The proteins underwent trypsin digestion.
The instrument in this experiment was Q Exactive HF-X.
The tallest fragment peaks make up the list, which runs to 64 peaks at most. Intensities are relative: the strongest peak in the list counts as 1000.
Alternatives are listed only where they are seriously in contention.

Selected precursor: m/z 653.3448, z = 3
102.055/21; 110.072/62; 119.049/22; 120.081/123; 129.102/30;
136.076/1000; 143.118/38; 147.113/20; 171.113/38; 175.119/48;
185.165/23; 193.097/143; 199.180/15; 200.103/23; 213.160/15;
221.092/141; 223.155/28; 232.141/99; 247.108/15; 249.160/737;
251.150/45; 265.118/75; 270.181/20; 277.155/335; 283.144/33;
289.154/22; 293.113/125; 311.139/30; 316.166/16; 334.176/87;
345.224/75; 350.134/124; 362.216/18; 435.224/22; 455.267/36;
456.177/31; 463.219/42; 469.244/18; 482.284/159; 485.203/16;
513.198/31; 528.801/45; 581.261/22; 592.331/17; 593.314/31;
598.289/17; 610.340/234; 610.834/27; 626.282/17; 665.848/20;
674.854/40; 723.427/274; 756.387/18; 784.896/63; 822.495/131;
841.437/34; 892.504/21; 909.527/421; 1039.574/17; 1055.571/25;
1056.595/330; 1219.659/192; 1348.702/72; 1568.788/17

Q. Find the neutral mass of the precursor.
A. 1957.013 Da, from (m/z − 1.00728) × 3.

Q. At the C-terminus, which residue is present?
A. It is arginine (R).

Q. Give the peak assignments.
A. 102.055 is Imm-E, 110.072 is Imm-H, 120.081 is Imm-F, 136.076 is Imm-Y, 143.118 is int LG-CO, 171.113 is int LG, 175.119 is y1, 185.165 is int VI-CO, 193.097 is int GY-CO, 213.160 is int VI, 221.092 is int GY, 223.155 is int HL-CO, 232.141 is y2, 249.160 is a2, 251.150 is int HL, 265.118 is int YE-CO, 277.155 is b2, 283.144 is int YF-CO, 293.113 is int YE, 311.139 is int YF, 334.176 is int YLG, 345.224 is y3, 350.134 is int GYE, 362.216 is y6^2+, 455.267 is y8^2+, 456.177 is int YEY, 463.219 is int LGYE, 482.284 is y4, 513.198 is int GYEY, 528.801 is y9^2+, 593.314 is y5-NH3, 610.340 is y5, 665.848 is y11-H2O^2+, 674.854 is y11^2+, 723.427 is y6, 756.387 is y12^2+, 784.896 is y13^2+, 822.495 is y7, 841.437 is y14^2+, 892.504 is y8-NH3, 909.527 is y8, 1039.574 is y9-NH3, 1056.595 is y9, 1219.659 is y10, 1568.788 is y13

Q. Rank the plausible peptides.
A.
1. LYLGYEYFSVIQHLGR: high, 99%

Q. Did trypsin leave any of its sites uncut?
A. Zero.